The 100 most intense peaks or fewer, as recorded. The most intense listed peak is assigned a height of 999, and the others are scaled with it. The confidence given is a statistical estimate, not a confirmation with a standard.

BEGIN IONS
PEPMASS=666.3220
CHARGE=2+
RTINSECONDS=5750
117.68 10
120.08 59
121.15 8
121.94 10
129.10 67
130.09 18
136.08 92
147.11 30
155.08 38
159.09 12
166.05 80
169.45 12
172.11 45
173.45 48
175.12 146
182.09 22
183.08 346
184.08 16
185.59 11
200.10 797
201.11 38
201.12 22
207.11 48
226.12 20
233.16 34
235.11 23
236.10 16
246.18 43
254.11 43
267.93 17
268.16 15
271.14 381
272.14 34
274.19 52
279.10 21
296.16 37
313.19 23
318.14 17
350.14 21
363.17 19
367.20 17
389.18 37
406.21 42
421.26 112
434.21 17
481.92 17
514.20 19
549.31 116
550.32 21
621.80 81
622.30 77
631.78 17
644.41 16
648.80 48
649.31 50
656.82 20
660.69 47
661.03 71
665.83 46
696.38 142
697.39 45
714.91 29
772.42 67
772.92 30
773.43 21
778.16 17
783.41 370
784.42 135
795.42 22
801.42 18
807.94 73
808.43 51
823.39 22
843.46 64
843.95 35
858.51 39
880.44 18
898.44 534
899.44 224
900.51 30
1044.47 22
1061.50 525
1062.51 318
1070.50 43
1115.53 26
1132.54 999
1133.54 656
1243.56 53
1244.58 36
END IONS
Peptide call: AQAYDSFQFVR
Probability: 0.99
Mods: none; Molecular formula: C61H86N16O18; Precursor mass error: -0.9 ppm; Intensity explained: 81%; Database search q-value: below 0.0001; Protein: tRNA synthetases class I (E and Q) anti-codon binding domain-containing protein (CLOSTASPAR_01749, C0CXM4); Residues: 59-69; Measured neutral mass: 1330.629 Da; Stretches of unproven order: A1-Q2
Peaks accounted for: 1132.54 y9, 200.10 b2, 1133.54 y9 isotope, 898.44 y7, 1061.50 y8, 271.14 b3, 783.41 y6, 183.08 b2-NH3, 1062.51 y8 isotope, 899.44 y7 isotope, 175.12 y1, 696.38 y5, 784.42 y6 isotope, 549.31 y4, 421.26 y3, 136.08 imm. Y, 621.80 y10-H2O²⁺, 622.30 y10-H2O²⁺ isotope, 120.08 imm. F, 1243.56 y10-NH3, 274.19 y2, 207.11 internal AY-CO, 697.39 y5 isotope, 172.11 a2, 254.11 b3-NH3, 406.21 a4, 201.11 b2 isotope, 272.14 b3 isotope, 235.11 internal AY, 182.09 b2-H2O, 1044.47 y8-NH3, 279.10 internal YD, 350.14 internal AYD, 550.32 y4 isotope, 363.17 internal QAY, 880.44 y7-H2O, 434.21 b4, 184.08 b2-NH3 isotope

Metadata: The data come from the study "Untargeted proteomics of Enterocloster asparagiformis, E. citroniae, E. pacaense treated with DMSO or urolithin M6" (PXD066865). Conditions of this sample: material: cell lysate; treatment: vehicle (DMSO); time: 4 h. Peptides were produced with trypsin as the protease. Instrument for these spectra: Orbitrap Fusion.